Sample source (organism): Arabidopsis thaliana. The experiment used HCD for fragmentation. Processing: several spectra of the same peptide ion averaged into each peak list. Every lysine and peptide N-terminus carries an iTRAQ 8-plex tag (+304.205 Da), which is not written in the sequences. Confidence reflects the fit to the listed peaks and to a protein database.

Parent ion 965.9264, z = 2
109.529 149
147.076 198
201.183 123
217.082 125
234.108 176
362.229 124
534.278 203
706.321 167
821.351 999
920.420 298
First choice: GGDGDDVIDADFTDSQ - probable
Elemental formula: C72[13C]7H119N20[15N]O35
Intensity explained: 89%
Bond coverage: 7 of 15
Protein match: Heat shock 70 kDa protein 6, chloroplastic (HSP70-6, Q9STW6)
Protein positions: 703-718
Species: Arabidopsis thaliana
Residues whose order the peaks leave open: G2-D3, G4-D5, I8-D14
Matched peaks: b6 at 821.35 | b7 at 920.42 | b3 at 534.28 | y1 at 147.08 | y2 at 234.11 | b5 at 706.32 | y2-NH3 at 217.08 | b1 at 362.23